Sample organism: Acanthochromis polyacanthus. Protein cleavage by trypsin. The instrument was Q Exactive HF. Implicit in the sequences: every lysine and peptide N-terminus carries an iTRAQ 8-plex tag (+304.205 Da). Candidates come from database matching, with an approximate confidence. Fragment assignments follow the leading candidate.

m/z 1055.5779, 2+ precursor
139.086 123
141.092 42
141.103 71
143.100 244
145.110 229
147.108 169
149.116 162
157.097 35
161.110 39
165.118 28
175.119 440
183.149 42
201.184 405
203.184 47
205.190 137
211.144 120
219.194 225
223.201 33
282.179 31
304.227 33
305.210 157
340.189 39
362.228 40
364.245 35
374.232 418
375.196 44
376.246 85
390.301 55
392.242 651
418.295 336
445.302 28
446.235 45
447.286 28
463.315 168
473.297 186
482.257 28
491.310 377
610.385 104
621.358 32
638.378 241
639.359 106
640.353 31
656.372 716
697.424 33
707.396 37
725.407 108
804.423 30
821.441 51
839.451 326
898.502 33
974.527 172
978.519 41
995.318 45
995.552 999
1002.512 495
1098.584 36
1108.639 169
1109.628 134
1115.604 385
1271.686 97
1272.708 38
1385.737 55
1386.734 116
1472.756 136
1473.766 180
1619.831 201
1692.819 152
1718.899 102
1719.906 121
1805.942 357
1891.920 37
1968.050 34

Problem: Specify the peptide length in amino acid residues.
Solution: Peptide length = 16 residues.

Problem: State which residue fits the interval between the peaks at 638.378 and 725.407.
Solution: The residue matching the gap of 87.029 is serine (S), residue mass 87.032.

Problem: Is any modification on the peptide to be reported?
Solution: No, there is none to report.

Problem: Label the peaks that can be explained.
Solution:
175.12 y1
183.15 int IP-28
211.14 int IP
282.18 int PLA
305.21 tag ion
364.25 a1
375.20 y3
392.24 b1
446.24 y4
463.32 a2
473.30 b2-18
482.26 int PLAAE
491.31 b2
610.39 a3
621.36 int PLEPLA
638.38 b3
656.37 y6
707.40 b4-18
725.41 b4
821.44 b5-18
839.45 b5
898.50 y8
978.52 y9-17
995.55 y9
1002.51 b6
1098.58 b7-17
1108.64 y10
1115.60 b7
1271.69 y11
1385.74 y12
1472.76 y13
1473.77 y13 M+1
1619.83 y14
1718.90 y15
1719.91 y15 M+1

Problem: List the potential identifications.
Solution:
* SVFSNYIPLEPLAAER, 0.99